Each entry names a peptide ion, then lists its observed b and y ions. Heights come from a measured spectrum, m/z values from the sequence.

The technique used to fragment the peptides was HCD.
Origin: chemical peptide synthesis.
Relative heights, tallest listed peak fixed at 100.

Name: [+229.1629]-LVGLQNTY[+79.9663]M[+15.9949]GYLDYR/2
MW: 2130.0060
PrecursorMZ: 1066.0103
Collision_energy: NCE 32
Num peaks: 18
175.119 11 y1
338.182 100 y2
343.254 35 b1
442.323 27 b2
453.209 5 y3
499.344 12 b3
566.293 5 y4
612.428 13 b4
729.357 2 y5
740.487 13 b5
786.378 5 y6
854.530 6 b6
955.577 4 b7
1198.607 5 b8
1391.534 2 y10
1689.698 4 y13
1788.766 2 y14
1793.838 4 b13

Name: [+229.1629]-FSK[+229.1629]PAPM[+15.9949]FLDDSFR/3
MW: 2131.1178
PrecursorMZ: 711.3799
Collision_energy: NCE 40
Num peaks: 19
175.119 54 y1
322.187 9 y2
377.239 25 b1
409.219 100 y3
411.268 50 b3²⁺
459.794 9 b4²⁺
464.271 18 b2
495.313 67 b5²⁺
524.246 61 y4
543.839 5 b6²⁺
617.357 8 b7²⁺
639.273 10 y5
690.891 3 b8²⁺
752.357 9 y6
821.529 9 b3
899.426 15 y7
918.581 2 b4
989.618 6 b5
1755.894 4 y13

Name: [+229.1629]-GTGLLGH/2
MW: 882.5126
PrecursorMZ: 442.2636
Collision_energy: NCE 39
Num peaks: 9
156.077 100 y1
213.098 47 y2
287.192 5 b1
326.182 5 y3
388.239 7 b2
445.261 54 b3
558.345 77 b4
671.429 20 b5
728.450 15 b6

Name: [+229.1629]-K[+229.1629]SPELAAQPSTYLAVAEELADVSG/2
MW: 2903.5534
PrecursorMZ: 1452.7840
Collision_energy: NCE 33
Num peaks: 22
587.428 12 b1
674.460 9 b2
866.488 33 b12²⁺
900.555 10 b4
923.030 52 b13²⁺
958.548 100 b14²⁺
1008.083 50 b15²⁺
1013.640 10 b5
1043.601 22 b16²⁺
1084.677 14 b6
1108.122 20 b17²⁺
1155.714 18 b7
1172.644 36 b18²⁺
1229.186 11 b19²⁺
1264.704 7 b20²⁺
1283.772 66 b8
1322.218 23 b21²⁺
1371.752 5 b22²⁺
1415.268 3 b23²⁺
1467.857 3 b10
1731.968 3 b12
1845.052 3 b13

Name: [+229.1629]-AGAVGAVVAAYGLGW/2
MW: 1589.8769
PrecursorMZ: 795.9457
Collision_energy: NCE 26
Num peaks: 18
205.097 24 y1
262.119 72 y2
375.203 24 y3
432.224 32 y4
528.334 12 b4
585.356 4 b5
595.287 32 y5
656.393 24 b6
666.325 12 y6
737.362 8 y7
755.461 60 b7
836.430 4 y8
854.530 64 b8
925.567 56 b9
996.604 100 b10
1159.667 40 b11
1216.689 28 b12
1329.773 4 b13

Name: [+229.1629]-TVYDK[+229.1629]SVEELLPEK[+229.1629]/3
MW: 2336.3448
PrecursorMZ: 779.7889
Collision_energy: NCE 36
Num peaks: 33
301.689 6 y3²⁺
331.218 10 b1
376.276 28 y1
430.286 8 b2
505.318 6 y2
533.321 4 b5²⁺
576.837 13 b6²⁺
593.350 3 b3
602.371 100 y3
626.371 12 b7²⁺
690.892 22 b8²⁺
708.377 23 b4
715.455 22 y4
755.414 63 b9²⁺
811.956 52 b10²⁺
815.495 21 y10²⁺
828.539 8 y5
868.498 30 b11²⁺
873.008 2 y11²⁺
954.540 5 y12²⁺
957.582 6 y6
981.545 2 b13²⁺
1004.074 5 y13²⁺
1065.635 2 b5
1086.624 8 y7
1152.667 1 b6
1185.693 2 y8
1251.735 2 b7
1272.725 3 y9
1380.777 1 b8
1509.820 3 b9
1622.904 3 b10
1735.988 3 b11

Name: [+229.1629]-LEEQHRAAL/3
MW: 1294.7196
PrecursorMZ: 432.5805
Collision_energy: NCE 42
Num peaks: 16
132.102 23 y1
203.139 5 y2
284.172 6 y5²⁺
343.254 100 b1
430.277 30 y4
433.732 6 b5²⁺
472.297 98 b2
477.244 1 y8²⁺
511.783 16 b6²⁺
567.336 36 y5
601.339 41 b3
695.395 5 y6
729.398 21 b4
824.437 3 y7
866.457 4 b5
953.480 2 y8